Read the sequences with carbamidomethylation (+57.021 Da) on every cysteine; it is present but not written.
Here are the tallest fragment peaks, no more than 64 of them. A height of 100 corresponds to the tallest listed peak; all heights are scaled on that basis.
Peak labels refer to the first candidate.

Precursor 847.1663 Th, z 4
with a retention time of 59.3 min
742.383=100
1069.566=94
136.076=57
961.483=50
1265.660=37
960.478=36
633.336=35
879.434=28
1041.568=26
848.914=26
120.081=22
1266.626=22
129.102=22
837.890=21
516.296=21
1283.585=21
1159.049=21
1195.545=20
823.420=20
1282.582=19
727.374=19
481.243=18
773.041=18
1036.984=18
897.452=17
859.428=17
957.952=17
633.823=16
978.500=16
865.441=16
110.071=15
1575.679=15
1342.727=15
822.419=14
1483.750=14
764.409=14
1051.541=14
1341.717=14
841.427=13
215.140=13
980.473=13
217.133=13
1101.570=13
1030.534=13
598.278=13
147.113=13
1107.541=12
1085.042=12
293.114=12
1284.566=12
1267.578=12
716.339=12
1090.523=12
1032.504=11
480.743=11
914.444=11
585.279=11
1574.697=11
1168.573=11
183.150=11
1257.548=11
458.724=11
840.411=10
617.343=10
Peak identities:
- 110.071: immonium H
- 120.081: immonium F
- 136.076: immonium Y
- 633.336: y12^2+
- 727.374: y14^2+
- 773.041: y22^3+
- 840.411: y16-17^2+
- 841.427: b7-18
- 848.914: y16^2+
- 859.428: b7
- 879.434: y8-18
- 897.452: y8
- 914.444: y17^2+
- 957.952: y18^2+
- 1036.984: y20^2+
- 1041.568: a9
- 1069.566: b9
- 1159.049: y22^2+
- 1265.660: y12
Best candidate: EALPRYEPIPFSASMNESTPTGITDHIAQGR - 90%
Theoretical neutral mass: 3384.6409 Da; Intensity explained: 39%; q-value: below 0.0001; Organism: Mus musculus; Precursor neutral mass: 3384.636 Da; Residues whose order the peaks leave open: E1-E7, P8-I9, P10-F11, S12-A13, N16-E17, S18-T19, P20-I23, T24-R31

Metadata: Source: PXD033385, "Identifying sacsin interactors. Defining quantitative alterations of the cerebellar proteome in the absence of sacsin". The study's record names Homo sapiens and Mus musculus. The digesting enzyme was trypsin. Fragmentation mode: HCD.